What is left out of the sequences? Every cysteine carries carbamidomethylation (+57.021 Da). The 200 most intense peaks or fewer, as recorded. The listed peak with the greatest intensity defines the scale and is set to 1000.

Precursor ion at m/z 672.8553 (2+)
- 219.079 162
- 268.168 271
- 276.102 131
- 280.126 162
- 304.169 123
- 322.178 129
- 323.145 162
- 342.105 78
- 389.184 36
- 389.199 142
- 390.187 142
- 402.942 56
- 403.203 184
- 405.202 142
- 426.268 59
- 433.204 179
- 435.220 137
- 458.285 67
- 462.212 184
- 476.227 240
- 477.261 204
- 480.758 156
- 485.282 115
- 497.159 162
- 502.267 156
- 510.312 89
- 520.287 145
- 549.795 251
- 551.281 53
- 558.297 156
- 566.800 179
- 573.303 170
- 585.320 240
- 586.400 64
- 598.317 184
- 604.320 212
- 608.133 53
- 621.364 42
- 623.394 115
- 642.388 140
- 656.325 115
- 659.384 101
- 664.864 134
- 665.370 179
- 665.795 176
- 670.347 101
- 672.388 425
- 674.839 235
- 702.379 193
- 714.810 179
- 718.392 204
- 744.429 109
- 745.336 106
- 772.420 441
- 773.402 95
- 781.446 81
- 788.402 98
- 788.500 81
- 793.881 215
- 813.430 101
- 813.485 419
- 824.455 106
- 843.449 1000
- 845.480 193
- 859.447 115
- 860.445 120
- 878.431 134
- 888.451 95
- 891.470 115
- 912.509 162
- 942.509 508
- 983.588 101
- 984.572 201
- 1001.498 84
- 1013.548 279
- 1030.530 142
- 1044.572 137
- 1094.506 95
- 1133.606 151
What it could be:
1. M(ox)AIAVAPVTNWR [high]
Modifications: oxidation on M1
Precursor mass error: -4.4 ppm
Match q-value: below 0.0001
Neutral mass: 1343.696 Da
Annotated peaks:
ion	m/z
y7	843.45
y8	942.51
y9	1013.55
b2	219.08
b4	403.20
b5	502.27
b6	573.30
b7	670.35
a3	304.17

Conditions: Taxonomy: Flavobacterium johnsoniae. Conditions of this sample: medium: CYE medium. Proteolysis was carried out with trypsin. Note that the instrument was timsTOF Pro.